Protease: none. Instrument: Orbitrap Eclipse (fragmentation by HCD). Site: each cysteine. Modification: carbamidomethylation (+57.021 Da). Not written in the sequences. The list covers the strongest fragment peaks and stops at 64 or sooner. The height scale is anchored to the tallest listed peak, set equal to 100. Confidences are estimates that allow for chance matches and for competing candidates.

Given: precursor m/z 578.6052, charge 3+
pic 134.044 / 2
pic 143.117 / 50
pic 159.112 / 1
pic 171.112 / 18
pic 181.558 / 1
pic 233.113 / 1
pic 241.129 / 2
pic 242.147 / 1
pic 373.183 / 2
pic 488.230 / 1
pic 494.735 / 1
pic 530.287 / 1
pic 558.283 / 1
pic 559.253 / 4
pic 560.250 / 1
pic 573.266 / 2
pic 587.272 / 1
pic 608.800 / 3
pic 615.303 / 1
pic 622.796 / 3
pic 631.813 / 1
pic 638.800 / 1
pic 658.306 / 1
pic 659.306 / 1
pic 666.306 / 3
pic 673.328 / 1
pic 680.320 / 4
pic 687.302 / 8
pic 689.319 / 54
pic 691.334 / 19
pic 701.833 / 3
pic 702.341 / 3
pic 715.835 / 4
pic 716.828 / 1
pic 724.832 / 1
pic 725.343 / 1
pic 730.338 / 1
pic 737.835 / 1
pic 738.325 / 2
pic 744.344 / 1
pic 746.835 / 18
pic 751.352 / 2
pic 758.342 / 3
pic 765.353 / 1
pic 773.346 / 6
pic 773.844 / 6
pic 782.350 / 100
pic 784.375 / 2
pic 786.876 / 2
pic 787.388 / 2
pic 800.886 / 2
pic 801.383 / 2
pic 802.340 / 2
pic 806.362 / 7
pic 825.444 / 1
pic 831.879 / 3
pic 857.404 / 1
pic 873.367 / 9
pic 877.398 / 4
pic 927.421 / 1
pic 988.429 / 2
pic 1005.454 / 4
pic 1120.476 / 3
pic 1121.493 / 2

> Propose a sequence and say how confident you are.
- AVADTRDQADGSRASVD (0.99)

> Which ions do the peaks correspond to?
* 134.044 = y1
* 233.113 = y2
* 691.334 = y7
* 806.362 = y8
* 877.398 = y9
* 1005.454 = y10
* 1120.476 = y11
* 638.800 = y12++
* 689.319 = y13++
* 746.835 = y14++
* 782.350 = y15++
* 831.879 = y16++
* 171.112 = b2
* 242.147 = b3
* 857.404 = b8
* 751.352 = b15++
* 800.886 = b16++
* 673.328 = y7-H2O
* 988.429 = y10-NH3
* 680.320 = y13-H2O++
* 737.835 = y14-H2O++
* 738.325 = y14-NH3++
* 773.346 = y15-H2O++
* 773.844 = y15-NH3++
* 143.117 = a2
* 373.183 = internal DTR
* 801.383 = b16++ isotope

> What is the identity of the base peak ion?
m/z 782.350 is identified as y15++, representing the last 15 residues (ADTRDQADGSRASVD), charge 2+.

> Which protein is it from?
Polymeric immunoglobulin receptor (PIGR, P01833), residues 610 to 626.

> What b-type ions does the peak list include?
b2, b3, b8, b15 and b16.

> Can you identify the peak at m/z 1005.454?
Ion y10 is the peak at m/z 1005.454: the last 10 residues (QADGSRASVD), charge 1+.